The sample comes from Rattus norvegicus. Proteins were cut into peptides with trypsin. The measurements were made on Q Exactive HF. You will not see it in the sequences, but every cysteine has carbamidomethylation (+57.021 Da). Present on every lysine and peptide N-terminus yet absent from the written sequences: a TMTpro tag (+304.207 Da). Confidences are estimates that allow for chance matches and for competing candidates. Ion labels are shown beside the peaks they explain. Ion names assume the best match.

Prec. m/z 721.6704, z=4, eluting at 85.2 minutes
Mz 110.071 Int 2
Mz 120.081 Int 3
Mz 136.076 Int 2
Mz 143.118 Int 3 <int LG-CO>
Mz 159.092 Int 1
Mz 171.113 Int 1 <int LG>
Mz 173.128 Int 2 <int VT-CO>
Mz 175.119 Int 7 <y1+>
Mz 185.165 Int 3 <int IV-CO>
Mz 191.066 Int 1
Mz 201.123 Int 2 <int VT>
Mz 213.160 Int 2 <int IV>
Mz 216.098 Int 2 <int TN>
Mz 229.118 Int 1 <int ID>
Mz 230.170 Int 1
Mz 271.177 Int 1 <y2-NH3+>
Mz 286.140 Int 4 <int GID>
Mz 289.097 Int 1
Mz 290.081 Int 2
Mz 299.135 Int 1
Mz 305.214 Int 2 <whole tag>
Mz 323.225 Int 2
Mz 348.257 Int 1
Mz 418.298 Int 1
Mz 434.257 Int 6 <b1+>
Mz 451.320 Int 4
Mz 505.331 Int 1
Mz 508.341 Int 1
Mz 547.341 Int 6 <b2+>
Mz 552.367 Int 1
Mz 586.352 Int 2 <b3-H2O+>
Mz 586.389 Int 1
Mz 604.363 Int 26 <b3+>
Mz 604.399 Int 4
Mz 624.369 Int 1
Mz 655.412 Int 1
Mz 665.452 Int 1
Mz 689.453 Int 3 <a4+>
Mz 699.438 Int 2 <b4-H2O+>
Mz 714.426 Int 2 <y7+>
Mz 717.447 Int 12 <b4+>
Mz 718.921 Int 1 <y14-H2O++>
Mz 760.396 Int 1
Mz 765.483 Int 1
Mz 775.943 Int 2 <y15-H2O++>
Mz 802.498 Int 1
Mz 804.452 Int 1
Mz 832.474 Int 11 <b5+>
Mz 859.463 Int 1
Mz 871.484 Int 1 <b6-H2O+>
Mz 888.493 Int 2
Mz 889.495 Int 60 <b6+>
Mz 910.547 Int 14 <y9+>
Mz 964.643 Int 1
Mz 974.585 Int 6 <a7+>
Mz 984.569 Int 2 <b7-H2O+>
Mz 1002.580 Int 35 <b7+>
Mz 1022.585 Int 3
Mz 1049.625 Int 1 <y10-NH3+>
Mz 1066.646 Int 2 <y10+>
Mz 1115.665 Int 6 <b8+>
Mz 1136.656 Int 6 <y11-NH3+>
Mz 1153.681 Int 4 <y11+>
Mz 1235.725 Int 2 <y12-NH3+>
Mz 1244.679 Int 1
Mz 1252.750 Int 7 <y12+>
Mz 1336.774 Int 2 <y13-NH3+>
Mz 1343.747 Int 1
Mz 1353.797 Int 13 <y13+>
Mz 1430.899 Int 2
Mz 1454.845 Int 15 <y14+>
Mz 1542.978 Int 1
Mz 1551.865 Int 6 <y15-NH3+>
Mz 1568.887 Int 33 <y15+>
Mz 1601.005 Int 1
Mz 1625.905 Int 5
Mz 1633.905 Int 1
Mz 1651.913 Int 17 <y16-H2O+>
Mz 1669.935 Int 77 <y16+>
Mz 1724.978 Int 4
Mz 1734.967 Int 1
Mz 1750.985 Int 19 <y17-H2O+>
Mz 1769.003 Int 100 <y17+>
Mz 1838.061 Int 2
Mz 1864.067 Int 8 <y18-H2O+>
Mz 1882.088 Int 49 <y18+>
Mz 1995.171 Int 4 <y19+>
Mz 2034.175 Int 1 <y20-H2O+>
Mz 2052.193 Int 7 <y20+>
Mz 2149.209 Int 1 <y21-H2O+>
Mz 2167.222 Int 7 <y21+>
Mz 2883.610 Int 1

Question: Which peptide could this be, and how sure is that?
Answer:
#1 ELGIDGLIVTNTTVSRPVGLQGALR [0.99]

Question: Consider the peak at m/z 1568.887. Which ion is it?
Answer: The m/z 1568.887 peak is y15+, meaning the last 15 residues (NTTVSRPVGLQGALR), charge 1+.

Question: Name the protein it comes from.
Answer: Dihydroorotate dehydrogenase (quinone), mitochondrial (Dhodh, Q63707), residues 273 to 297 (not unique: other genes encoding it, 1).